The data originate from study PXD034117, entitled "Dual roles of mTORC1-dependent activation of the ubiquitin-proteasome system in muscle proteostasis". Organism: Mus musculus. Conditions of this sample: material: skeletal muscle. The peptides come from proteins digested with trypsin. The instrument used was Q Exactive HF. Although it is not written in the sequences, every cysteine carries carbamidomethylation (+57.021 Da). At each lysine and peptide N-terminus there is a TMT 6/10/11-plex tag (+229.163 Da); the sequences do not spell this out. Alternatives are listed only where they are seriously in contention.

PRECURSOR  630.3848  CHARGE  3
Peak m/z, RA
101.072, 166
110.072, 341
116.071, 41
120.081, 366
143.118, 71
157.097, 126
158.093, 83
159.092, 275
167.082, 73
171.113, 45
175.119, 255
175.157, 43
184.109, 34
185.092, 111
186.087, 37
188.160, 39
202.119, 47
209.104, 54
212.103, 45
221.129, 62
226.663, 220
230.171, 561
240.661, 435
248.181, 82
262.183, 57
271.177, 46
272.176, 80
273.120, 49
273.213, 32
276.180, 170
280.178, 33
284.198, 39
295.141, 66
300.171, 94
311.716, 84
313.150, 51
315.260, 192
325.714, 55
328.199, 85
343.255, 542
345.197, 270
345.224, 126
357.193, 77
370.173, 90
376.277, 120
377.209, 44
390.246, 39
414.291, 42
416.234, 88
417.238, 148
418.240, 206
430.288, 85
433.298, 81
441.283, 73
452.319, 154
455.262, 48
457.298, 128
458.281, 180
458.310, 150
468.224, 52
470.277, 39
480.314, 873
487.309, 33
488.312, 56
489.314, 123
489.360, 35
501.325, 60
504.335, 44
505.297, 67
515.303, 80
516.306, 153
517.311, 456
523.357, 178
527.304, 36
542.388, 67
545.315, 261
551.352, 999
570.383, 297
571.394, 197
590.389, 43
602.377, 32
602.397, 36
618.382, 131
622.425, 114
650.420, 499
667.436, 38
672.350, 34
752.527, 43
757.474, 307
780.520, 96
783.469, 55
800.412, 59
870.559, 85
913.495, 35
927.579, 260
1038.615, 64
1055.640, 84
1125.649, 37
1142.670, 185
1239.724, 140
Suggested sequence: LHAVPSQGLWLLGLR - 0.99
PTMs: only the fixed ones; Bond coverage: 13 of 14; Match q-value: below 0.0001; Source protein: Tripartite motif-containing protein 72 (Trim72, Q1XH17); Protein positions: 372-386; Protein's organism: Mus musculus
Annotated peaks: y_1 +R at 175.119, y_3 +GL at 345.224, y_4 +L at 458.310, y_5 +L at 571.394, y_6 +W at 757.474, y_7 +L at 870.559, y_8 +G at 927.579, y_9 +Q at 1055.640, y_10 +S at 1142.670, y_11 +P at 1239.724, b_1 +L at 343.255, b_2 +H at 480.314, b_2^2 at 240.661, b_3 +A at 551.352, b_3^2 at 276.180, b_4 +V at 650.420, b_4^2 at 325.714, y_1-NH3 at 158.093, y_2-NH3 at 271.177, y_3-NH3 at 328.199, y_4-NH3 at 441.283, y_9-NH3 at 1038.615, y_10-NH3 at 1125.649, a_1 at 315.260, a_2 at 452.319, a_3 at 523.357, a_4 at 622.425, internal-AV-CO at 143.118, internal-PS-CO at 157.097, internal-PS-H2O at 167.082, internal-AV at 171.113, internal-PS at 185.092, internal-QG at 186.087, internal-HA at 209.104, internal-LW-CO at 272.176, internal-SQG at 273.120, internal-LLG at 284.198, internal-PSQ-H2O at 295.141, internal-LW at 300.171, internal-PSQ at 313.150, internal-GLW at 357.193, internal-PSQG at 370.173, internal-GLWL at 470.277, immonium Q at 101.072, immonium H at 110.072, immonium W at 159.092, whole tag at 230.171